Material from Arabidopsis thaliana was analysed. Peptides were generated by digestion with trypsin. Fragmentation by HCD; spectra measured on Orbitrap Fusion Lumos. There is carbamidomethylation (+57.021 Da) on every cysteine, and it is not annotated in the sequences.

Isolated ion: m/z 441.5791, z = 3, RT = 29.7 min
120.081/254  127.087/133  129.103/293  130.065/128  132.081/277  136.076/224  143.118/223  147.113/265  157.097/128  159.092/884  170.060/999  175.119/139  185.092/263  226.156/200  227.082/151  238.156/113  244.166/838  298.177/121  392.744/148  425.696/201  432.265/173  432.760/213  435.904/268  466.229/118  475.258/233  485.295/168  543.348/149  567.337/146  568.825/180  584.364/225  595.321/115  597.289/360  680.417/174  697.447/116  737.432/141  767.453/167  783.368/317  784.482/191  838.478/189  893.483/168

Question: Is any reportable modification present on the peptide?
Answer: No, none.

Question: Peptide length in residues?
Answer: The peptide is 12 residues long.

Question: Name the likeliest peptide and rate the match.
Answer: WGLQTGHSVLPK
Probability correct: 0.99

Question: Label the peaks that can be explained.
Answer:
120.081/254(none)  127.087/133(none)  129.103/293(y1-H2O)  130.065/128(none)  132.081/277(none)  136.076/224(none)  143.118/223(none)  147.113/265(y1)  157.097/128(none)  159.092/884(imm W)  170.060/999(none)  175.119/139(none)  185.092/263(none)  226.156/200(y2-H2O)  227.082/151(none)  238.156/113(none)  244.166/838(y2)  298.177/121(none)  392.744/148(none)  425.696/201(b8-NH3^2+)  432.265/173(none)  432.760/213(none)  435.904/268(precursor-NH3^3+)  466.229/118(none)  475.258/233(y9-NH3^2+)  485.295/168(none)  543.348/149(y5)  567.337/146(none)  568.825/180(y11^2+)  584.364/225(none)  595.321/115(none)  597.289/360(none)  680.417/174(y6)  697.447/116(none)  737.432/141(y7)  767.453/167(none)  783.368/317(none)  784.482/191(none)  838.478/189(y8)  893.483/168(none)

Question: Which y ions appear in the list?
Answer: y1, y2, y5, y6, y7, y8 and y11.